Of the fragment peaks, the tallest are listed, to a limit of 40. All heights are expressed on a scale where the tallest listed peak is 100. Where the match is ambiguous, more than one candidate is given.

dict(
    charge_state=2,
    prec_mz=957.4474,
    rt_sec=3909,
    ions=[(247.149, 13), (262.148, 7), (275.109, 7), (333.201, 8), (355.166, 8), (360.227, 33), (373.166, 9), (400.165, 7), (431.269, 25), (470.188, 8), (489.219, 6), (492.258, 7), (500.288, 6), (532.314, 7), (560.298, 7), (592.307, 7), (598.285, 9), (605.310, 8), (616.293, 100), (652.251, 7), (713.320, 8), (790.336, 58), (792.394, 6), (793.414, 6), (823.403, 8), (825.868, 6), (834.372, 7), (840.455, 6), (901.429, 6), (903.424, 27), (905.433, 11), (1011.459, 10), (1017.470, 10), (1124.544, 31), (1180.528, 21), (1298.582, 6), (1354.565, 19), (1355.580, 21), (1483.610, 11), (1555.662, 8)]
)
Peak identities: 360.227 -> b3+ | 373.166 -> y3-NH3+ | 431.269 -> b4+ | 470.188 -> PEQD internal | 532.314 -> a5+ | 560.298 -> b5+ | 598.285 -> y5-H2O+ | 616.293 -> y5+ | 790.336 -> y6+ | 825.868 -> y13-NH3++ | 834.372 -> y13++ | 903.424 -> y7+ | 1011.459 -> b8+ | 1017.470 -> y8+ | 1124.544 -> b9+ | 1180.528 -> y9+ | 1298.582 -> b10+ | 1354.565 -> y10+ | 1355.580 -> y10+ isotope | 1483.610 -> y11+
Call: VFLAEC(+71.04)YNLC(+71.04)PEQDK (prob. 99%)
Elemental formula: C84H128N20O27S2; Calculated monoisotopic mass: 1912.8699 Da; Explained intensity: 74%; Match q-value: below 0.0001; Protein: BDNF/NT-3 growth factors receptor (NTRK2, Q16620); Residues whose order the peaks leave open: V1-F2, P11-K15

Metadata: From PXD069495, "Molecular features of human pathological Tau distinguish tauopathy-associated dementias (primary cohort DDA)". Species of origin: Homo sapiens. Recorded for this sample: material: cerebral cortex; clinical group: chronic traumatic encephalopathy; extract: sarkosyl-insoluble fraction. The peptides result from digestion with trypsin. The peptides were measured on timsTOF Pro.